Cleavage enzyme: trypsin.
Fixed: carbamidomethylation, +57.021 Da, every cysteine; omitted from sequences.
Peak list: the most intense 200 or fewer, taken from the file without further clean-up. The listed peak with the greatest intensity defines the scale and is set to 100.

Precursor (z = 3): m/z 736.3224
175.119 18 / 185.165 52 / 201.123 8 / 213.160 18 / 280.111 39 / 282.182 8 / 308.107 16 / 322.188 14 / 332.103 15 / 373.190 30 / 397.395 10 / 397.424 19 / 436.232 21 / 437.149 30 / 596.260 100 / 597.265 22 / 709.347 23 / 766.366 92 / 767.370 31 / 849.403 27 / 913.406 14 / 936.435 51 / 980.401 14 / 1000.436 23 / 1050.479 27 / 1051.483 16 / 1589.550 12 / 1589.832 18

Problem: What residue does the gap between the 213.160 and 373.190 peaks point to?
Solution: Here the gap is 160.030, a match for cysteine (C) with carbamidomethylation with its residue mass of 160.031.

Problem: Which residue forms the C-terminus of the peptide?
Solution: R, arginine.

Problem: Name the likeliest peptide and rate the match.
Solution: LVCFECGNLNSM[Oxidation]GICNFR (confidence 0.99)

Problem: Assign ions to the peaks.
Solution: y_1 +R at 175.119, y_2 +F at 322.188, y_3 +N at 436.232, y_4 +C at 596.260, y_5 +I at 709.347, y_6 +G at 766.366, y_7 +M[Oxidation] at 913.406, y_8 +S at 1000.436, b_2 +LV at 213.160, b_3 +C at 373.190, b_8 at 980.401, y_7-CH4SO at 849.403, y_8-CH4SO at 936.435, y_9-CH4SO at 1050.479, a_2 at 185.165, internal CF-CO at 280.111, internal CF at 308.107, internal CGN at 332.103, internal CFE at 437.149, y_4 isotope at 597.265, y_6 isotope at 767.370, y_9-CH4SO isotope at 1051.483

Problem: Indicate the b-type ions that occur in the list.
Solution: b2, b3 and b8.

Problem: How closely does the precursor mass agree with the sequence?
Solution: Compared with the calculated m/z (736.3215), the error amounts to +1.2 ppm.

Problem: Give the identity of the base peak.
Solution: Identity of m/z 596.260: y_4 - the last 4 residues (CNFR), charge 1+.